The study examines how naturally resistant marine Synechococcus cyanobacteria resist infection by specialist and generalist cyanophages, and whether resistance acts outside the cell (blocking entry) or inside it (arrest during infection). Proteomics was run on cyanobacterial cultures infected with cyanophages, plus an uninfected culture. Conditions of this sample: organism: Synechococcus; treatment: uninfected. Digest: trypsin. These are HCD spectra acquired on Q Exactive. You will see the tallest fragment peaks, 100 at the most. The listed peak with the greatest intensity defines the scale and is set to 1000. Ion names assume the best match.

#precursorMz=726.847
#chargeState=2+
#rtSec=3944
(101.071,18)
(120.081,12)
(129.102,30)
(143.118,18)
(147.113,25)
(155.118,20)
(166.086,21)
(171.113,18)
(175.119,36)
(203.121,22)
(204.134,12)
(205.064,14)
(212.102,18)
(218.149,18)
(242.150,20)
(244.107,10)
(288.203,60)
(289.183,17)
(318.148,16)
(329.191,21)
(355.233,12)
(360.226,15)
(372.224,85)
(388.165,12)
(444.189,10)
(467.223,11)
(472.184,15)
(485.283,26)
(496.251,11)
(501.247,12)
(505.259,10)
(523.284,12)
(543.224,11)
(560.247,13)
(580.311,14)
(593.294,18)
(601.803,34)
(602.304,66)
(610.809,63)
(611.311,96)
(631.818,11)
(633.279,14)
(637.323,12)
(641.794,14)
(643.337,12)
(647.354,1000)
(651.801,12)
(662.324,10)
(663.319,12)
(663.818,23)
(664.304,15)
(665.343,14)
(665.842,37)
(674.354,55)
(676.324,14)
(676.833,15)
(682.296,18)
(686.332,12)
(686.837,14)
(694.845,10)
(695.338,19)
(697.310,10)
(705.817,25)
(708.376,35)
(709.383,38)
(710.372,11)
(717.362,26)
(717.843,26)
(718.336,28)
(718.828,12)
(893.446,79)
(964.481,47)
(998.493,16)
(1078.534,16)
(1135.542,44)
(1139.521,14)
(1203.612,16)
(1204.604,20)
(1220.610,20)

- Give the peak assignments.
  {"y1 +K": 147.113, "y2 +A": 218.149, "y3 +A": 289.183, "y4 +A": 360.226, "y5 +Y": 523.284, "y6 +N": 637.323, "y7 +A": 708.376, "y9 +GQ": 893.446, "y10 +A": 964.481, "y11 +N": 1078.534, "y12 +G": 1135.542, "y13(2+) +M(ox)": 641.794, "b2 +GL": 171.113, "b3 +M(ox)": 318.148, "b6 +GNA": 560.247, "y1-H2O": 129.102, "y13-NH3(2+)": 633.279, "b5-NH3": 472.184, "b6-CH4SO": 496.251, "b6-NH3": 543.224, "a2": 143.118, "precursor-CH4SO(2+)": 694.845, "precursor-H2O(2+)": 717.843, "precursor-NH3(2+)": 718.336, "imm Q": 101.071}

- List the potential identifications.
  GLM(ox)GNAGQANYAAAK, high

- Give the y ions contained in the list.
  y1, y2, y3, y4, y5, y6, y7, y9, y10, y11, y12 and y13.